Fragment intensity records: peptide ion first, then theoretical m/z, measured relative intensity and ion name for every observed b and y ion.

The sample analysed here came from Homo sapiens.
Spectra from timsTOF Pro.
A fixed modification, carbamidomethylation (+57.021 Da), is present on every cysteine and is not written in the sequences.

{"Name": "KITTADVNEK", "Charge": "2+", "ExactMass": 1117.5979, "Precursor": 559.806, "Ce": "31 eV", "MZ": [675.331, 776.378, 990.510, 877.426, 390.198, 489.267, 604.294, 729.414, 972.500], "ab": [999, 937, 937, 874, 812, 794, 749, 482, 401], "ion": ["y_6", "y_7", "y_9", "y_8", "y_3", "y_4", "y_5", "b_7", "b_9"]}

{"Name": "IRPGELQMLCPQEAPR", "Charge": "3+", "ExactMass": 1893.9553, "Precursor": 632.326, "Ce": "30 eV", "MZ": [397.730, 463.250, 794.452, 349.185, 553.309, 472.251, 1101.518, 519.792, 599.807, 343.209, 970.477, 813.392, 857.393, 666.393, 697.363, 925.492, 1038.576, 600.310], "ab": [999, 929, 854, 811, 752, 655, 639, 628, 569, 526, 500, 483, 483, 467, 440, 403, 333, 215], "ion": ["b_7^2", "b_8^2", "b_7", "y_6^2", "b_5", "y_4", "y_9", "b_9^2", "b_10^2", "y_3", "y_8", "y_14^2", "y_7", "b_6", "y_6", "b_8", "b_9", "y_5"]}

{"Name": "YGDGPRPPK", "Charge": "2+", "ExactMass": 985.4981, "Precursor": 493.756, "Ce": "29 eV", "MZ": [823.442, 651.394, 646.294, 341.218, 336.119, 221.092, 497.319, 766.421, 244.166, 594.372, 743.347, 490.193], "ab": [999, 767, 470, 342, 292, 245, 220, 217, 215, 212, 212, 142], "ion": ["y_8", "y_6", "b_6", "y_3", "b_3", "b_2", "y_4", "y_7", "y_2", "y_5", "b_7", "b_5"]}